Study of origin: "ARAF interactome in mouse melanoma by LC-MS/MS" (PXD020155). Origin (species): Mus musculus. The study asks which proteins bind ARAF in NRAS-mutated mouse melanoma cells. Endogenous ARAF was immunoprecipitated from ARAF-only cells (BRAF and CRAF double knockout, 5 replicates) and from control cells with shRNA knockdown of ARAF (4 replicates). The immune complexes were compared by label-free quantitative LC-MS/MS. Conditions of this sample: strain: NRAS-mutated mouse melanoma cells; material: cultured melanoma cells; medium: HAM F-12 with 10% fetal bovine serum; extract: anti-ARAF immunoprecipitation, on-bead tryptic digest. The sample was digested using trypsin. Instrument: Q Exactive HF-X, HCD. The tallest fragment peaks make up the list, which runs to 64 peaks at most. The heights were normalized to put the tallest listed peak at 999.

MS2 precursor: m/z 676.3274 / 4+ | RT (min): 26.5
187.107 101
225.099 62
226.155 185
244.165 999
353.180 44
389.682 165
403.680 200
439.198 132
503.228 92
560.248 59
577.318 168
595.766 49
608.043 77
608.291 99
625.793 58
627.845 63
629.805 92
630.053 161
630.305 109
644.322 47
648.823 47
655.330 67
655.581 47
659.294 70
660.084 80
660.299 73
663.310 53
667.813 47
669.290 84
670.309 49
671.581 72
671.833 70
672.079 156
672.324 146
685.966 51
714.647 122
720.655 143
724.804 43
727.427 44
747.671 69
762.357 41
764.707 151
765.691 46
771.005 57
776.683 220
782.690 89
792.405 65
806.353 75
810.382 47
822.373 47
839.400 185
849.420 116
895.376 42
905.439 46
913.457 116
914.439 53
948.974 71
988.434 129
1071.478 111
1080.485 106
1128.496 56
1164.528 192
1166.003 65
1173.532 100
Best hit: SVSHGSNHAQNAEEQRNEPSVSIPK [99%]
PTMs: none; Elemental formula: C110H176N38O42; Calculated mass: 2701.2804 Da; Intensity explained: 72%; Cleavages seen: 15 of 24; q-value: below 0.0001; Protein: Protein PRRC2C (Prrc2c, Q3TLH4); Protein's organism: Mus musculus; Measured neutral mass: 2701.280 Da; Residues the ladder does not order: S1-V2, G5-N7, Q15-E18, P19-S20, V21-S22, P24-K25
Fragment ions:
187.107 → b2
225.099 → int SH
226.155 → y2-H2O
244.165 → y2
403.680 → b8^2
439.198 → b9^2
503.228 → b10^2
560.248 → b11^2
595.766 → b12^2
608.043 → y22^4
608.291 → y22^4 M+1
627.845 → y11^2
629.805 → y23^4
630.053 → y23^4 M+1
630.305 → y23^4 M+2
659.294 → b18^3
660.299 → b13^2
669.290 → b7
671.833 → parent-H2O^4
672.079 → parent-NH3^4
672.324 → parent-NH3^4 M+1
720.655 → b20^3
724.804 → b14^2
727.427 → y7
764.707 → y21^3
782.690 → b22^3
792.405 → y14^2
806.353 → b8
810.382 → y22^3
839.400 → y23^3
849.420 → y15^2
913.457 → y16^2
948.974 → y17^2
988.434 → b18^2
1071.478 → b20-H2O^2
1080.485 → b20^2
1164.528 → b22-H2O^2
1173.532 → b22^2